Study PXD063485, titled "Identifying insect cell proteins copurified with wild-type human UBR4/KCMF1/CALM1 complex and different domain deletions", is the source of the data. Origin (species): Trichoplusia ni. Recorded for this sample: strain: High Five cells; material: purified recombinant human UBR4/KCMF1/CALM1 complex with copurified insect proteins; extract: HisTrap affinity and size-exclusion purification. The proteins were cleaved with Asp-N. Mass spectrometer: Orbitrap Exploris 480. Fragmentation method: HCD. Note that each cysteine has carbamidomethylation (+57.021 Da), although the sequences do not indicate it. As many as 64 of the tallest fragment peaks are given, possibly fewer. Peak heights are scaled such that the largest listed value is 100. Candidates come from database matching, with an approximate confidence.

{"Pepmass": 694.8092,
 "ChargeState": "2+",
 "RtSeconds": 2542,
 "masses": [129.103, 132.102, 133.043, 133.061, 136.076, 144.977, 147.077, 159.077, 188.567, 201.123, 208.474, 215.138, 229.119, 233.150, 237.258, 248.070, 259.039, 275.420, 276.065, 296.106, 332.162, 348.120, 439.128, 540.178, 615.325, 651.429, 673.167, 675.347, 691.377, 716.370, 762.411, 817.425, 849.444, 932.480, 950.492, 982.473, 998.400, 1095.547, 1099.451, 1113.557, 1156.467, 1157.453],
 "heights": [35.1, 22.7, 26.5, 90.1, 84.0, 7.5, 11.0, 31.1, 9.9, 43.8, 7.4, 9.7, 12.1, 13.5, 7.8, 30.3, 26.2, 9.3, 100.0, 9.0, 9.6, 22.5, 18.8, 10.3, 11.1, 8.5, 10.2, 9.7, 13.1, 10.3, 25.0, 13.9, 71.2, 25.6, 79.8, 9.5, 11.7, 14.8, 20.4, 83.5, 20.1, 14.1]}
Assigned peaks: 132.102 -> y1 +L; 233.150 -> y2 +T; 691.377 -> y7; 762.411 -> y8 +A; 849.444 -> y9 +S; 950.492 -> y10 +T; 1113.557 -> y11 +Y; 276.065 -> b2 +DC; 439.128 -> b3 +Y; 540.178 -> b4 +T; 998.400 -> b9; 1099.451 -> b10 +T; 1156.467 -> b11 +G; 215.138 -> y2-18; 932.480 -> y10-18; 1095.547 -> y11-18; 248.070 -> a2; 159.077 -> int SA; 133.043 -> immonium C(cam); 136.076 -> immonium Y
Best hit: DCYTSARGSTGTL (99%)
Modifications: only the fixed ones | Elemental formula: C55H89N17O23S | Share of listed intensity explained: 65% | From protein: Small ribosomal subunit protein uS5 (LOC113507345, A0A7E5WYR8)